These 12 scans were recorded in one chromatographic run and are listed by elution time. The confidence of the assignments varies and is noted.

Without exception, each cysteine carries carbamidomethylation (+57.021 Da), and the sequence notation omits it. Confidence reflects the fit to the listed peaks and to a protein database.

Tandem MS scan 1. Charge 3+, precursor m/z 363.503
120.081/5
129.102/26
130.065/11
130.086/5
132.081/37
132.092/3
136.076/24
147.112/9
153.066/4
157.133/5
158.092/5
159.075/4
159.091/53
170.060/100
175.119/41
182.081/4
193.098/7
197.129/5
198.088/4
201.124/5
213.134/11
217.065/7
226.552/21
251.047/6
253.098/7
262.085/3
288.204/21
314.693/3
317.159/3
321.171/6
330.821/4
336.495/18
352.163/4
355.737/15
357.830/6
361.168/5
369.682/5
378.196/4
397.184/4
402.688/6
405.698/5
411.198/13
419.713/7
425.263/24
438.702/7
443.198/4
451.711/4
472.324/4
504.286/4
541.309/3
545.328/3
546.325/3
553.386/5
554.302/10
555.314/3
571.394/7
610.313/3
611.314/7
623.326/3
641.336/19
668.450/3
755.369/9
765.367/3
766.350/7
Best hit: WM[Oxidation]NSEHIR
Est. probability: 0.99
Elemental formula: C46H69N15O14S
Theoretical neutral mass: 1087.4869 Da
Bonds covered: 7 of 7
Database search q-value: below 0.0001
Precursor neutral mass: 1087.487 Da
Interpreted peaks:
120.081/5 ?
129.102/26 ?
130.065/11 ?
130.086/5 ?
132.081/37 ?
132.092/3 ?
136.076/24 ?
147.112/9 ?
153.066/4 ?
157.133/5 ?
158.092/5 y(1)-NH3
159.075/4 ?
159.091/53 imm. W
170.060/100 ?
175.119/41 y(1)
182.081/4 ?
193.098/7 ?
197.129/5 ?
198.088/4 ?
201.124/5 ?
213.134/11 y(3)^2+
217.065/7 ?
226.552/21 ?
251.047/6 ?
253.098/7 ?
262.085/3 ?
288.204/21 y(2)
314.693/3 ?
317.159/3 ?
321.171/6 y(5)^2+
330.821/4 ?
336.495/18 ?
352.163/4 ?
355.737/15 ?
357.830/6 p-NH3^3+
361.168/5 ?
369.682/5 y(6)-NH3^2+
378.196/4 y(6)^2+
397.184/4 ?
402.688/6 ?
405.698/5 ?
411.198/13 ?
419.713/7 y(7)-CH4SO^2+
425.263/24 y(3)
438.702/7 ?
443.198/4 y(7)-NH3^2+
451.711/4 y(7)^2+
472.324/4 ?
504.286/4 ?
541.309/3 ?
545.328/3 ?
546.325/3 ?
553.386/5 ?
554.302/10 y(4)
555.314/3 ?
571.394/7 ?
610.313/3 ?
611.314/7 ?
623.326/3 y(5)-H2O
641.336/19 y(5)
668.450/3 ?
755.369/9 y(6)
765.367/3 ?
766.350/7 ?

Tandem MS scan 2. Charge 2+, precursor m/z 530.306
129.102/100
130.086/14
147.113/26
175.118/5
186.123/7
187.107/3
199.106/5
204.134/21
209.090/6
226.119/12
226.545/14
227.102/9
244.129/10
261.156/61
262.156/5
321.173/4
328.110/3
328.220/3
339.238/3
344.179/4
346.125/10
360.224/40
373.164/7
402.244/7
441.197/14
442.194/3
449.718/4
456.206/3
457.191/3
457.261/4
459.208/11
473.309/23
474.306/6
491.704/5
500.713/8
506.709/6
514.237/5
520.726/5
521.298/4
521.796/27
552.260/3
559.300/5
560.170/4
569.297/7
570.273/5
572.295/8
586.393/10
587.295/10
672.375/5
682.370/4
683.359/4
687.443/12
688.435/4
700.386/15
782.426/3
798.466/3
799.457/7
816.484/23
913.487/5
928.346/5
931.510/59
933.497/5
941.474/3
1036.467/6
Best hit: KDETIIVGGK
Est. probability: 0.99
Elemental formula: C46H82N12O16
Theoretical neutral mass: 1058.5972 Da
Bonds covered: 9 of 9
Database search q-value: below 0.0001
Precursor neutral mass: 1058.597 Da
Interpreted peaks:
129.102/100 y(1)-H2O
130.086/14 y(1)-NH3
147.113/26 y(1)
175.118/5 ?
186.123/7 y(2)-H2O
187.107/3 y(2)-NH3
199.106/5 ?
204.134/21 y(2)
209.090/6 ?
226.119/12 b(2)-H2O
226.545/14 ?
227.102/9 b(2)-NH3
244.129/10 b(2)
261.156/61 y(3)
262.156/5 ?
321.173/4 ?
328.110/3 ?
328.220/3 ?
339.238/3 ?
344.179/4 ?
346.125/10 DET internal
360.224/40 y(4)
373.164/7 ?
402.244/7 ?
441.197/14 ?
442.194/3 ?
449.718/4 ?
456.206/3 b(4)-H2O
457.191/3 b(4)-NH3
457.261/4 ?
459.208/11 DETI internal
473.309/23 y(5)
474.306/6 ?
491.704/5 ?
500.713/8 ?
506.709/6 ?
514.237/5 ?
520.726/5 ?
521.298/4 p-H2O^2+
521.796/27 p-NH3^2+
552.260/3 ?
559.300/5 ?
560.170/4 ?
569.297/7 b(5)-H2O
570.273/5 b(5)-NH3
572.295/8 ?
586.393/10 y(6)
587.295/10 ?
672.375/5 ?
682.370/4 b(6)-H2O
683.359/4 b(6)-NH3
687.443/12 y(7)
688.435/4 ?
700.386/15 b(6)
782.426/3 b(7)-NH3
798.466/3 y(8)-H2O
799.457/7 b(7)
816.484/23 y(8)
913.487/5 ?
928.346/5 ?
931.510/59 y(9)
933.497/5 ?
941.474/3 ?
1036.467/6 ?

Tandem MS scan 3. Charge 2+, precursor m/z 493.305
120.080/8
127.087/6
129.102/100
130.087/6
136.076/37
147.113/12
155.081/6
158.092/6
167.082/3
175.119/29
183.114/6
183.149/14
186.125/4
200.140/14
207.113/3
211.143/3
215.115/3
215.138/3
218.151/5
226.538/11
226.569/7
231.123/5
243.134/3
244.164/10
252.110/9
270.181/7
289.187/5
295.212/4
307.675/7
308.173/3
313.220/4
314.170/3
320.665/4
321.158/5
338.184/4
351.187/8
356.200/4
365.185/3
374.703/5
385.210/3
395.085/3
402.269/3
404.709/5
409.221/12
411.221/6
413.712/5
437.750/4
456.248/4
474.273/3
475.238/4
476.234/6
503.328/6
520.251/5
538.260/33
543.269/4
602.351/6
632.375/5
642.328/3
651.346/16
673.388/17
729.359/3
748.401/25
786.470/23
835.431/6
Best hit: AKLAAELAAK
Est. probability: 0.99
Elemental formula: C44H80N12O13
Theoretical neutral mass: 984.5968 Da
Bonds covered: 7 of 9
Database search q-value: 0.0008
Precursor neutral mass: 984.595 Da
Interpreted peaks:
120.080/8 ?
127.087/6 ?
129.102/100 y(1)-H2O
130.087/6 y(1)-NH3
136.076/37 ?
147.113/12 y(1)
155.081/6 ?
158.092/6 ?
167.082/3 ?
175.119/29 ?
183.114/6 b(2)-NH3
183.149/14 ?
186.125/4 ?
200.140/14 b(2)
207.113/3 ?
211.143/3 ?
215.115/3 ?
215.138/3 ?
218.151/5 y(2)
226.538/11 ?
226.569/7 ?
231.123/5 ?
243.134/3 ?
244.164/10 ?
252.110/9 ?
270.181/7 ?
289.187/5 y(3)
295.212/4 b(3)-H2O
307.675/7 ?
308.173/3 ?
313.220/4 b(3)
314.170/3 ?
320.665/4 ?
321.158/5 ?
338.184/4 ?
351.187/8 ?
356.200/4 ?
365.185/3 ?
374.703/5 ?
385.210/3 ?
395.085/3 ?
402.269/3 y(4)
404.709/5 ?
409.221/12 ?
411.221/6 ?
413.712/5 ?
437.750/4 ?
456.248/4 ?
474.273/3 ?
475.238/4 ?
476.234/6 ?
503.328/6 ?
520.251/5 ?
538.260/33 ?
543.269/4 ?
602.351/6 y(6)
632.375/5 ?
642.328/3 ?
651.346/16 ?
673.388/17 y(7)
729.359/3 ?
748.401/25 ?
786.470/23 y(8)
835.431/6 ?
Likely also present: YKHNVSPIEAYR/3 at m/z 492.92, with y(1) 175.119, y(2) 338.184, y(3) 409.221, y(4) 538.260, b(4) 543.269, y(5) 651.346, y(6) 748.401, y(7) 835.431

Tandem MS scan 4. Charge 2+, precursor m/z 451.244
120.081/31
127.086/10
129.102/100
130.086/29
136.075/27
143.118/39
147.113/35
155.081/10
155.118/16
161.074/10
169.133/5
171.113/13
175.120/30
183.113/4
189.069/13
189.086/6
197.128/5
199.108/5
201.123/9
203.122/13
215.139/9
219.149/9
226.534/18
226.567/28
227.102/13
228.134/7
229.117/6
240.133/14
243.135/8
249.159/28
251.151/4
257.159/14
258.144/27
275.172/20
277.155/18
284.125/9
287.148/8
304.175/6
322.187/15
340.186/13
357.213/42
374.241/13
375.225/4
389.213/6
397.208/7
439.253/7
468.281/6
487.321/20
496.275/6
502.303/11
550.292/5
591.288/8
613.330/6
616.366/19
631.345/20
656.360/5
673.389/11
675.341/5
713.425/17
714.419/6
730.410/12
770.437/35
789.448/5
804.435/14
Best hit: MGPELVQK
Est. probability: 0.99
Elemental formula: C39H68N10O12S
Theoretical neutral mass: 900.4739 Da
Bonds covered: 7 of 7
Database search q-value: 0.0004
Precursor neutral mass: 900.473 Da
Interpreted peaks:
120.081/31 ?
127.086/10 ?
129.102/100 y(1)-H2O
130.086/29 y(1)-NH3
136.075/27 ?
143.118/39 ?
147.113/35 y(1)
155.081/10 ?
155.118/16 ?
161.074/10 a(2)
169.133/5 ?
171.113/13 ?
175.120/30 ?
183.113/4 ?
189.069/13 b(2)
189.086/6 ?
197.128/5 ?
199.108/5 ?
201.123/9 ?
203.122/13 ?
215.139/9 ?
219.149/9 ?
226.534/18 ?
226.567/28 ?
227.102/13 ?
228.134/7 ?
229.117/6 ?
240.133/14 ?
243.135/8 ?
249.159/28 ?
251.151/4 ?
257.159/14 y(2)-H2O
258.144/27 y(2)-NH3
275.172/20 y(2)
277.155/18 ?
284.125/9 GPE internal
287.148/8 ?
304.175/6 ?
322.187/15 ?
340.186/13 PEL internal
357.213/42 y(6)^2+
374.241/13 y(3)
375.225/4 ?
389.213/6 ?
397.208/7 GPEL internal
439.253/7 PELV internal
468.281/6 ?
487.321/20 y(4)
496.275/6 ?
502.303/11 ?
550.292/5 ?
591.288/8 ?
613.330/6 ?
616.366/19 y(5)
631.345/20 ?
656.360/5 ?
673.389/11 ?
675.341/5 ?
713.425/17 y(6)
714.419/6 ?
730.410/12 ?
770.437/35 y(7)
789.448/5 ?
804.435/14 ?

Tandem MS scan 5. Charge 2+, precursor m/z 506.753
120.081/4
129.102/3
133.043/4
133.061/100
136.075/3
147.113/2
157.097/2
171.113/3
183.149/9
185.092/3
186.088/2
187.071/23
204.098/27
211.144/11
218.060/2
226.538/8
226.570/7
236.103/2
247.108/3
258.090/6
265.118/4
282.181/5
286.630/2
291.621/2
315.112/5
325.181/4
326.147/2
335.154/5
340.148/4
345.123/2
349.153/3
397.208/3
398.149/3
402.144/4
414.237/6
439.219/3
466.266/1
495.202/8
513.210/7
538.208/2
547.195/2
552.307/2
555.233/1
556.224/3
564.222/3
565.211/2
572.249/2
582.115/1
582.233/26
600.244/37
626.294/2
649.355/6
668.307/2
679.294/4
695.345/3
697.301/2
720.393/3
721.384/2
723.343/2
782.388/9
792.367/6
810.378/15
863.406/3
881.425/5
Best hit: EYAPLYEK
Est. probability: 0.45
Next best: EYAPIYEK (prob. 0.45)
Mass alone cannot separate the I and L versions.
Precursor neutral mass: 1011.491 Da
Interpreted peaks for the leading candidate:
120.081/4 ?
129.102/3 y(1)-H2O
133.043/4 ?
133.061/100 ?
136.075/3 imm. Y
147.113/2 y(1)
157.097/2 ?
171.113/3 ?
183.149/9 ?
185.092/3 ?
186.088/2 ?
187.071/23 ?
204.098/27 ?
211.144/11 ?
218.060/2 ?
226.538/8 ?
226.570/7 ?
236.103/2 ?
247.108/3 ?
258.090/6 ?
265.118/4 a(2)
282.181/5 ?
286.630/2 ?
291.621/2 ?
315.112/5 ?
325.181/4 y(5)^2+
326.147/2 ?
335.154/5 ?
340.148/4 ?
345.123/2 ?
349.153/3 ?
397.208/3 ?
398.149/3 ?
402.144/4 ?
414.237/6 ?
439.219/3 y(3)
466.266/1 ?
495.202/8 ?
513.210/7 ?
538.208/2 ?
547.195/2 ?
552.307/2 y(4)
555.233/1 ?
556.224/3 ?
564.222/3 ?
565.211/2 ?
572.249/2 ?
582.115/1 ?
582.233/26 ?
600.244/37 ?
626.294/2 ?
649.355/6 y(5)
668.307/2 ?
679.294/4 ?
695.345/3 ?
697.301/2 ?
720.393/3 y(6)
721.384/2 ?
723.343/2 ?
782.388/9 ?
792.367/6 ?
810.378/15 ?
863.406/3 ?
881.425/5 ?

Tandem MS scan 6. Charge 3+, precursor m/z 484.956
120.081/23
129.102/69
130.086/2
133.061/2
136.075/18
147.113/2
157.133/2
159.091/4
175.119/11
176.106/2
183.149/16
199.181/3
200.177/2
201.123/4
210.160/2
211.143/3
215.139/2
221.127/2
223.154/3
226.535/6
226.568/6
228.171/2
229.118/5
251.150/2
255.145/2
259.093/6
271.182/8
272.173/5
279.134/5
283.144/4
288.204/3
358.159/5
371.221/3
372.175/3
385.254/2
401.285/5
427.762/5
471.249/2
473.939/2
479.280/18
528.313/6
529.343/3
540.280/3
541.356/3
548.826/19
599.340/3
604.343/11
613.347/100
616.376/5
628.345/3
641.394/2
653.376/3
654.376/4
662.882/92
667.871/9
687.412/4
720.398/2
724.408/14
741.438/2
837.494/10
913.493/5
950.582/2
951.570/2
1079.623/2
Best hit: KVEEIIAERLPR
Est. probability: 0.99
Elemental formula: C64H113N19O19
Theoretical neutral mass: 1451.8460 Da
Bonds covered: 9 of 11
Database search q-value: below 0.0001
Precursor neutral mass: 1451.846 Da
Interpreted peaks:
120.081/23 ?
129.102/69 ?
130.086/2 ?
133.061/2 ?
136.075/18 ?
147.113/2 ?
157.133/2 ?
159.091/4 ?
175.119/11 y(1)
176.106/2 ?
183.149/16 ?
199.181/3 ?
200.177/2 a(2)
201.123/4 VE-CO internal
210.160/2 b(2)-H2O
211.143/3 b(2)-NH3
215.139/2 ?
221.127/2 ?
223.154/3 ?
226.535/6 ?
226.568/6 ?
228.171/2 b(2)
229.118/5 VE internal
251.150/2 ?
255.145/2 y(2)-NH3
259.093/6 EE internal
271.182/8 y(4)^2+
272.173/5 y(2)
279.134/5 ?
283.144/4 ?
288.204/3 ?
358.159/5 VEE internal
371.221/3 y(6)^2+
372.175/3 EEI internal
385.254/2 y(3)
401.285/5 ?
427.762/5 y(7)^2+
471.249/2 ?
473.939/2 ?
479.280/18 p-NH3^3+
528.313/6 ?
529.343/3 ?
540.280/3 ?
541.356/3 y(4)
548.826/19 y(9)^2+
599.340/3 b(5)
604.343/11 y(10)-H2O^2+
613.347/100 y(10)^2+
616.376/5 ?
628.345/3 ?
641.394/2 ?
653.376/3 y(5)-NH3
654.376/4 ?
662.882/92 y(11)^2+
667.871/9 ?
687.412/4 ?
720.398/2 ?
724.408/14 y(6)-NH3
741.438/2 y(6)
837.494/10 y(7)-NH3
913.493/5 ?
950.582/2 y(8)-NH3
951.570/2 ?
1079.623/2 y(9)-NH3
Likely also present: FTKYPEASQIIR/3 at m/z 484.93, with y(2) 288.204, y(3) 401.285, y(4) 529.343, b(4) 540.280, y(5) 616.376, y(6) 687.412

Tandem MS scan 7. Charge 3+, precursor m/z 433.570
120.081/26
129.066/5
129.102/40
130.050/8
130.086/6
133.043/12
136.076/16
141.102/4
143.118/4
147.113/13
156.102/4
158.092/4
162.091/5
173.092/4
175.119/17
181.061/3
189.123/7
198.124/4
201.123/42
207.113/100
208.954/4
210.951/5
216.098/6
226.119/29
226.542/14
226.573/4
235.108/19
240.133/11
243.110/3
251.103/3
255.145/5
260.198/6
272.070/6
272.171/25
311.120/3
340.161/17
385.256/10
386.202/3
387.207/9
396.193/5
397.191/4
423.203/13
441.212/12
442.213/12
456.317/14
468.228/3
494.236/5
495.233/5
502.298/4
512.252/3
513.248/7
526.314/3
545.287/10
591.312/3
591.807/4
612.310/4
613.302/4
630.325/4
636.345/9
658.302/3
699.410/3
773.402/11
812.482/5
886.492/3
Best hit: VQNAIHNLFSR
Est. probability: 0.90
Elemental formula: C57H91N19O16
Theoretical neutral mass: 1297.6891 Da
Bonds covered: 4 of 10
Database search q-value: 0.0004
Precursor neutral mass: 1297.688 Da
Interpreted peaks:
120.081/26 imm. F
129.066/5 ?
129.102/40 ?
130.050/8 ?
130.086/6 ?
133.043/12 ?
136.076/16 ?
141.102/4 ?
143.118/4 ?
147.113/13 ?
156.102/4 ?
158.092/4 y(1)-NH3
162.091/5 ?
173.092/4 ?
175.119/17 y(1)
181.061/3 ?
189.123/7 ?
198.124/4 ?
201.123/42 ?
207.113/100 ?
208.954/4 ?
210.951/5 ?
216.098/6 ?
226.119/29 ?
226.542/14 ?
226.573/4 ?
235.108/19 ?
240.133/11 ?
243.110/3 ?
251.103/3 ?
255.145/5 ?
260.198/6 ?
272.070/6 ?
272.171/25 ?
311.120/3 ?
340.161/17 ?
385.256/10 ?
386.202/3 ?
387.207/9 y(6)^2+
396.193/5 b(4)-NH3
397.191/4 ?
423.203/13 ?
441.212/12 ?
442.213/12 ?
456.317/14 ?
468.228/3 ?
494.236/5 ?
495.233/5 ?
502.298/4 ?
512.252/3 ?
513.248/7 ?
526.314/3 ?
545.287/10 ?
591.312/3 y(10)-H2O^2+
591.807/4 y(10)-NH3^2+
612.310/4 ?
613.302/4 ?
630.325/4 ?
636.345/9 y(5)
658.302/3 ?
699.410/3 ?
773.402/11 y(6)
812.482/5 ?
886.492/3 y(7)

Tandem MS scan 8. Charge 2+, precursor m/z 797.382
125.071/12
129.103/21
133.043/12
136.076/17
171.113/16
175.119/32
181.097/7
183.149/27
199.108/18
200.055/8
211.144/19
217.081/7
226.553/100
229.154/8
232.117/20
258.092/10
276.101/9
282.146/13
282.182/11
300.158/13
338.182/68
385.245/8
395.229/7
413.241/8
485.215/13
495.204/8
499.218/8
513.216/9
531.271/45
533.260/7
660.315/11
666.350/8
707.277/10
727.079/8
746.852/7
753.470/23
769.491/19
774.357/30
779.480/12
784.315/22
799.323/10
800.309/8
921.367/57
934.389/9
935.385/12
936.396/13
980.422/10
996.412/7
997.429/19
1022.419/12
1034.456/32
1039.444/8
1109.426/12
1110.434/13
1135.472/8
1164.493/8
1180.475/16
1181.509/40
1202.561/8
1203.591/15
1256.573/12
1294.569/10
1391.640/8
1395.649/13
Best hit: TPTLFIHSDEDYR
Est. probability: 0.99
Elemental formula: C71H104N18O24
Theoretical neutral mass: 1592.7471 Da
Bonds covered: 9 of 12
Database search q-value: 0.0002
Precursor neutral mass: 1592.749 Da
Interpreted peaks:
125.071/12 ?
129.103/21 ?
133.043/12 ?
136.076/17 imm. Y
171.113/16 a(2)
175.119/32 y(1)
181.097/7 b(2)-H2O
183.149/27 ?
199.108/18 b(2)
200.055/8 ?
211.144/19 ?
217.081/7 ?
226.553/100 ?
229.154/8 ?
232.117/20 ?
258.092/10 ?
276.101/9 ?
282.146/13 b(3)-H2O
282.182/11 ?
300.158/13 b(3)
338.182/68 y(2)
385.245/8 a(4)
395.229/7 b(4)-H2O
413.241/8 b(4)
485.215/13 ?
495.204/8 ?
499.218/8 ?
513.216/9 ?
531.271/45 ?
533.260/7 ?
660.315/11 ?
666.350/8 ?
707.277/10 ?
727.079/8 ?
746.852/7 y(12)^2+
753.470/23 ?
769.491/19 ?
774.357/30 ?
779.480/12 ?
784.315/22 y(6)
799.323/10 ?
800.309/8 ?
921.367/57 y(7)
934.389/9 ?
935.385/12 ?
936.396/13 ?
980.422/10 ?
996.412/7 ?
997.429/19 ?
1022.419/12 ?
1034.456/32 y(8)
1039.444/8 ?
1109.426/12 ?
1110.434/13 ?
1135.472/8 ?
1164.493/8 y(9)-NH3
1180.475/16 ?
1181.509/40 y(9)
1202.561/8 ?
1203.591/15 ?
1256.573/12 b(11)
1294.569/10 ?
1391.640/8 ?
1395.649/13 y(11)

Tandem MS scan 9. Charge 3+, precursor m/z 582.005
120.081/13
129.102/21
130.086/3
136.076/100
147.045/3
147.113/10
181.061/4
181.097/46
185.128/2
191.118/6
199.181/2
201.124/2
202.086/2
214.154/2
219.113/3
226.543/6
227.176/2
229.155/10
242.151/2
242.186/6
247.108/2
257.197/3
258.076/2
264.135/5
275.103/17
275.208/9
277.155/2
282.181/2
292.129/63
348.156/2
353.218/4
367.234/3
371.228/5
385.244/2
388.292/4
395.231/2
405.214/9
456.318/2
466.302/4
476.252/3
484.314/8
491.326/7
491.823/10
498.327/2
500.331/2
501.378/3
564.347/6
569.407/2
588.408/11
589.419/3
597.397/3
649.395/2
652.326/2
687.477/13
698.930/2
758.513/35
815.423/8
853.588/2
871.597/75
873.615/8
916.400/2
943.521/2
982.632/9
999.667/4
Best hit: AFEVILKKPEALTER
Est. probability: 0.90
Elemental formula: C80H134N20O23
Theoretical neutral mass: 1742.9931 Da
Bonds covered: 6 of 14
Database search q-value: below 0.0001
Precursor neutral mass: 1742.993 Da
Interpreted peaks:
120.081/13 imm. F
129.102/21 ?
130.086/3 ?
136.076/100 ?
147.045/3 ?
147.113/10 ?
181.061/4 ?
181.097/46 ?
185.128/2 ?
191.118/6 a(2)
199.181/2 ?
201.124/2 ?
202.086/2 ?
214.154/2 ?
219.113/3 b(2)
226.543/6 ?
227.176/2 ?
229.155/10 ?
242.151/2 ?
242.186/6 ?
247.108/2 ?
257.197/3 ?
258.076/2 ?
264.135/5 ?
275.103/17 ?
275.208/9 ?
277.155/2 ?
282.181/2 ?
292.129/63 ?
348.156/2 b(3)
353.218/4 ?
367.234/3 ?
371.228/5 ?
385.244/2 ?
388.292/4 ?
395.231/2 ?
405.214/9 y(3)
456.318/2 ?
466.302/4 ?
476.252/3 ?
484.314/8 ?
491.326/7 ?
491.823/10 ?
498.327/2 ?
500.331/2 ?
501.378/3 ?
564.347/6 ?
569.407/2 ?
588.408/11 ?
589.419/3 ?
597.397/3 ?
649.395/2 y(11)^2+
652.326/2 ?
687.477/13 ?
698.930/2 y(12)^2+
758.513/35 ?
815.423/8 y(7)
853.588/2 ?
871.597/75 ?
873.615/8 ?
916.400/2 ?
943.521/2 y(8)
982.632/9 ?
999.667/4 ?

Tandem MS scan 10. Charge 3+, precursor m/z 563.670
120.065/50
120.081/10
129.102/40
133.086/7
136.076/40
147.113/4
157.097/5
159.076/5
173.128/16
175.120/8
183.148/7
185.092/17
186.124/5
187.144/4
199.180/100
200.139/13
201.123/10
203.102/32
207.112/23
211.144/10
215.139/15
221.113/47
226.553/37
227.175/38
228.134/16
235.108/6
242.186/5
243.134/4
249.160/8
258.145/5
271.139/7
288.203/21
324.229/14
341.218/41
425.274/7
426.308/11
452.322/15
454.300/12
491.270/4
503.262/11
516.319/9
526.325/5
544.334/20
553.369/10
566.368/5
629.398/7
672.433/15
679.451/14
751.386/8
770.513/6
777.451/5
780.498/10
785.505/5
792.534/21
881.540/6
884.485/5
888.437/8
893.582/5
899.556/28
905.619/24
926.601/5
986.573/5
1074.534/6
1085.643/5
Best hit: LYDKKIDALILDLR
Est. probability: 0.90
Elemental formula: C78H133N19O22
Theoretical neutral mass: 1687.9873 Da
Bonds covered: 4 of 13
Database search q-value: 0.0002
Precursor neutral mass: 1687.988 Da
Interpreted peaks:
120.065/50 ?
120.081/10 ?
129.102/40 ?
133.086/7 ?
136.076/40 imm. Y
147.113/4 ?
157.097/5 ?
159.076/5 ?
173.128/16 ?
175.120/8 y(1)
183.148/7 ?
185.092/17 ?
186.124/5 ?
187.144/4 ?
199.180/100 ?
200.139/13 ?
201.123/10 ?
203.102/32 ?
207.112/23 ?
211.144/10 ?
215.139/15 ?
221.113/47 ?
226.553/37 ?
227.175/38 ?
228.134/16 ?
235.108/6 ?
242.186/5 ?
243.134/4 ?
249.160/8 a(2)
258.145/5 ?
271.139/7 ?
288.203/21 y(2)
324.229/14 ?
341.218/41 ?
425.274/7 ?
426.308/11 ?
452.322/15 ?
454.300/12 ?
491.270/4 ?
503.262/11 ?
516.319/9 y(4)
526.325/5 ?
544.334/20 ?
553.369/10 ?
566.368/5 ?
629.398/7 y(5)
672.433/15 ?
679.451/14 ?
751.386/8 ?
770.513/6 ?
777.451/5 ?
780.498/10 ?
785.505/5 ?
792.534/21 ?
881.540/6 ?
884.485/5 ?
888.437/8 ?
893.582/5 ?
899.556/28 ?
905.619/24 ?
926.601/5 ?
986.573/5 ?
1074.534/6 ?
1085.643/5 ?

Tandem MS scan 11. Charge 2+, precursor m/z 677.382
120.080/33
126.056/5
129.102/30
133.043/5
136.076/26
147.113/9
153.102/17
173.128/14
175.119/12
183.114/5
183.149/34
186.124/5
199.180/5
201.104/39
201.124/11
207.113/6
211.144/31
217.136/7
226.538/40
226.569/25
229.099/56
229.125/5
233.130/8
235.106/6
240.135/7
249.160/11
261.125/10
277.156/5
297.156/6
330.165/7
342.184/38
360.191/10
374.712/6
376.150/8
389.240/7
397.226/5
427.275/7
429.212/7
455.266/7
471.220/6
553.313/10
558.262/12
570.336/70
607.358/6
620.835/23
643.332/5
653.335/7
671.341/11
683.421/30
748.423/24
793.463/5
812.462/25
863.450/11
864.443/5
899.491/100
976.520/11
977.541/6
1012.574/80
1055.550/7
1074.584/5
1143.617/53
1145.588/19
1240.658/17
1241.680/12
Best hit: IPMLSEIPQAVR
Est. probability: 0.99
Elemental formula: C60H104N16O17S
Theoretical neutral mass: 1352.7486 Da
Bonds covered: 8 of 11
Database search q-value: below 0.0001
Precursor neutral mass: 1352.749 Da
Interpreted peaks:
120.080/33 ?
126.056/5 ?
129.102/30 ?
133.043/5 ?
136.076/26 ?
147.113/9 ?
153.102/17 ?
173.128/14 LS-CO internal
175.119/12 y(1)
183.114/5 LS-H2O internal
183.149/34 a(2)
186.124/5 ?
199.180/5 ?
201.104/39 PM-CO internal
201.124/11 LS internal
207.113/6 ?
211.144/31 b(2)
217.136/7 ?
226.538/40 ?
226.569/25 ?
229.099/56 PM internal
229.125/5 ?
233.130/8 ?
235.106/6 ?
240.135/7 ?
249.160/11 ?
261.125/10 ?
277.156/5 ?
297.156/6 PQA internal
330.165/7 LSE internal
342.184/38 b(3)
360.191/10 ?
374.712/6 ?
376.150/8 ?
389.240/7 ?
397.226/5 ?
427.275/7 a(4)
429.212/7 ?
455.266/7 b(4)
471.220/6 ?
553.313/10 y(5)-NH3
558.262/12 PMLSE internal
570.336/70 y(5)
607.358/6 ?
620.835/23 y(11)^2+
643.332/5 ?
653.335/7 b(6)-H2O
671.341/11 b(6)
683.421/30 y(6)
748.423/24 ?
793.463/5 ?
812.462/25 y(7)
863.450/11 ?
864.443/5 ?
899.491/100 y(8)
976.520/11 ?
977.541/6 ?
1012.574/80 y(9)
1055.550/7 ?
1074.584/5 ?
1143.617/53 y(10)
1145.588/19 ?
1240.658/17 y(11)
1241.680/12 ?
Likely also present: EKHIVVSFDIDPYVLEK/3 at m/z 677.70, with y(1) 147.113, y(3) 389.240, b(5) 607.358, y(6) 748.423, y(7) 863.450, b(9) 1055.550

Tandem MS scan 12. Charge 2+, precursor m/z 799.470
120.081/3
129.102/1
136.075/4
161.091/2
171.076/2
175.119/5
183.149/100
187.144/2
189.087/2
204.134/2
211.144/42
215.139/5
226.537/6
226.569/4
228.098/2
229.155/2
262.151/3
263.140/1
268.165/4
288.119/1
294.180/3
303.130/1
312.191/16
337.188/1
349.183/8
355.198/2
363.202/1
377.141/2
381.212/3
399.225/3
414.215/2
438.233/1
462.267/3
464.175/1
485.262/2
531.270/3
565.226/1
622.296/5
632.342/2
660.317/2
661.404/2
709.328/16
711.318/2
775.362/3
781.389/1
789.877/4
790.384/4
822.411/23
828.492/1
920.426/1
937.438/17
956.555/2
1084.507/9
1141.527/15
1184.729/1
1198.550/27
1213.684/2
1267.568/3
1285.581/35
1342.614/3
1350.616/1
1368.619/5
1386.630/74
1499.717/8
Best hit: LYHALLSQLLIEGK
Est. probability: 0.60
Precursor neutral mass: 1596.925 Da
Interpreted peaks:
120.081/3 ?
129.102/1 y(1)-H2O
136.075/4 imm. Y
161.091/2 ?
171.076/2 ?
175.119/5 ?
183.149/100 ?
187.144/2 ?
189.087/2 ?
204.134/2 y(2)
211.144/42 ?
215.139/5 ?
226.537/6 ?
226.569/4 ?
228.098/2 ?
229.155/2 ?
262.151/3 ?
263.140/1 ?
268.165/4 ?
288.119/1 ?
294.180/3 ?
303.130/1 ?
312.191/16 ?
337.188/1 ?
349.183/8 ?
355.198/2 ?
363.202/1 ?
377.141/2 ?
381.212/3 ?
399.225/3 ?
414.215/2 b(3)
438.233/1 ?
462.267/3 ?
464.175/1 ?
485.262/2 ?
531.270/3 ?
565.226/1 ?
622.296/5 ?
632.342/2 ?
660.317/2 ?
661.404/2 y(12)^2+
709.328/16 ?
711.318/2 ?
775.362/3 ?
781.389/1 ?
789.877/4 ?
790.384/4 ?
822.411/23 ?
828.492/1 ?
920.426/1 ?
937.438/17 ?
956.555/2 ?
1084.507/9 ?
1141.527/15 ?
1184.729/1 y(11)
1198.550/27 ?
1213.684/2 ?
1267.568/3 ?
1285.581/35 ?
1342.614/3 ?
1350.616/1 ?
1368.619/5 ?
1386.630/74 ?
1499.717/8 ?

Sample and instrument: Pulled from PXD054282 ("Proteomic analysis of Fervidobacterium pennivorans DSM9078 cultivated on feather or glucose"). The sample was sourced from Fervidobacterium pennivorans DSM 9078. The sample: strain: DSM 9078; genome: CP003260. The peptides result from digestion with trypsin. The mass spectrometer was Orbitrap Exploris 480.